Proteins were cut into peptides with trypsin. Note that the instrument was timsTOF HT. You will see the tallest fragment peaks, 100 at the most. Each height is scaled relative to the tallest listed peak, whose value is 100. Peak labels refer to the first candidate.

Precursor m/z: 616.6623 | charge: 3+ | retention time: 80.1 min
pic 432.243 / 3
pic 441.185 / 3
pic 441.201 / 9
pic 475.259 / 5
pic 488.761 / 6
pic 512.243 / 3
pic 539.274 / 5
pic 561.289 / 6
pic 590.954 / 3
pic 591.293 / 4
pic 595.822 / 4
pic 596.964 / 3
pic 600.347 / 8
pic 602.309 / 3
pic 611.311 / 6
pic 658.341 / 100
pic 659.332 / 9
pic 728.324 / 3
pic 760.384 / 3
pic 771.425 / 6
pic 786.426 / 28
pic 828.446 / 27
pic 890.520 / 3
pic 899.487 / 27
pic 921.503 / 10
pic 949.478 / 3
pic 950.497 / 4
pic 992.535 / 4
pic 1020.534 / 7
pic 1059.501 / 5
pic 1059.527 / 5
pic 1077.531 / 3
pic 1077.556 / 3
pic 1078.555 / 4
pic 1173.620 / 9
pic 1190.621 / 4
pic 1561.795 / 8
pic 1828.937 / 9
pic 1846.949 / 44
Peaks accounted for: 432.243 -> y4, 561.289 -> y5 +E, 658.341 -> y6 +P, 771.425 -> y7 +L, 828.446 -> y8 +G, 899.487 -> y9 +A, 600.347 -> b5, 786.426 -> b6 +W, 949.478 -> b7 +Y, 475.259 -> b7++, 1020.534 -> b8 +A, 1077.556 -> b9 +G, 539.274 -> b9++, 1190.621 -> b10 +L, 595.822 -> b10++, 1059.527 -> b9-H2O, 1173.620 -> b10-NH3, 921.503 -> a7, 992.535 -> a8, 441.201 -> int. PEVD, 1078.555 -> b9 isotope
Best hit: KPLFNWYAGLPEVDAK 0.99
Mods: none
Formula: C89H130N20O23
Precursor mass error: +1.8 ppm
Backbone bonds with an ion: 8 of 15
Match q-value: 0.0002
Precursor neutral mass: 1846.965 Da
Stretches of unproven order: K1-N5, V13-K16